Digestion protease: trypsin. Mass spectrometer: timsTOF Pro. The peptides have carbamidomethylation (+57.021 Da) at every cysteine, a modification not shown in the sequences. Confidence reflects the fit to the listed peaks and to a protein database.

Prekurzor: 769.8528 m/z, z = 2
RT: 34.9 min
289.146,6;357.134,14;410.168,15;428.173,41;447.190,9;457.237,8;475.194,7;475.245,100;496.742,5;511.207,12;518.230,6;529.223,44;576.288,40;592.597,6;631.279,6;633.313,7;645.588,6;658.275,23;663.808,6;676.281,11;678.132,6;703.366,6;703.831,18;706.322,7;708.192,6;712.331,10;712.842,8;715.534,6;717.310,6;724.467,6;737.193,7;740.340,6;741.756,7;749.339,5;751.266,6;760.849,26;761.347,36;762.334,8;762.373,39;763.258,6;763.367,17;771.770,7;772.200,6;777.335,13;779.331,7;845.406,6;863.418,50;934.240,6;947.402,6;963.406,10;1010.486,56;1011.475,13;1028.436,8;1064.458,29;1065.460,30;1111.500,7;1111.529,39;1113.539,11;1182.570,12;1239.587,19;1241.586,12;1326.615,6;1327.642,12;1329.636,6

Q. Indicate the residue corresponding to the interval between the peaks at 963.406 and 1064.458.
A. Between the peaks lies a gap of 101.052, matching threonine (T), for which the residue mass is 101.048.

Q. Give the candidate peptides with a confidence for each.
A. DPSGATFTWTPSSGK, probability 99%

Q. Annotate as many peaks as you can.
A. 475.245: y5, 576.288: y6, 762.373: y7, 863.418: y8, 1010.486: y9, 1111.529: y10, 1182.570: y11, 1239.587: y12, 1326.615: y13, 663.808: y13^2, 712.331: y14^2, 357.134: b4, 428.173: b5, 529.223: b6, 676.281: b7, 777.335: b8, 963.406: b9, 1064.458: b10, 457.237: y5-H2O, 845.406: y8-H2O, 496.742: y9-H2O^2, 703.831: y14-NH3^2, 410.168: b5-H2O, 511.207: b6-H2O, 658.275: b7-H2O, 749.339: a8, 760.849: precursor-H2O^2, 761.347: precursor-NH3^2, 1065.460: b10 isotope

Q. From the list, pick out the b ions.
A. b4, b5, b6, b7, b8, b9 and b10.

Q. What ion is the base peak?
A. Identity of m/z 475.245: y5 - the last 5 residues (PSSGK), charge 1+.

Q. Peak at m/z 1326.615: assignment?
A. Identity of m/z 1326.615: y13 - the last 13 residues (SGATFTWTPSSGK), charge 1+.

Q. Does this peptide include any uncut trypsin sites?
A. The peptide contains none.